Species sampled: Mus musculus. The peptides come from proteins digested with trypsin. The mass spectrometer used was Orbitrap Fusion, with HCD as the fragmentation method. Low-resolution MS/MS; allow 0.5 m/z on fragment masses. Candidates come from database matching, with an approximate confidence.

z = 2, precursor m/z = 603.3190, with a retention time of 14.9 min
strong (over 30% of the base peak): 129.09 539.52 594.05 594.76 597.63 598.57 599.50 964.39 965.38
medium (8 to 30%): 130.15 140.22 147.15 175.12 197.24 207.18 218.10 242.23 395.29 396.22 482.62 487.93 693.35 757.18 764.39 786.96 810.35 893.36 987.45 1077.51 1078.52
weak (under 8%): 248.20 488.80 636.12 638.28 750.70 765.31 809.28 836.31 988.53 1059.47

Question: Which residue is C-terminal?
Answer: K, that is, lysine.

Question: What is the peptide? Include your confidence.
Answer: KIAEAGSRMDK (confidence 0.99)

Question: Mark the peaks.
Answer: 594.76 p-H2O(2+), 129.09 y1-H2O, 964.39 y9, 539.52 y10(2+), 965.38 y9 M+1, 1077.51 y10, 764.39 y7, 893.36 y8, 1078.52 y10 M+1, 693.35 y6, 482.62 y9(2+), 147.15 y1, 242.23 b2, 248.20 b5-H2O(2+), 765.31 y7 M+1

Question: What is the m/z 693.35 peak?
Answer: You are looking at y6 at m/z 693.35, which corresponds to the last 6 residues (GSRMDK), charge 1+.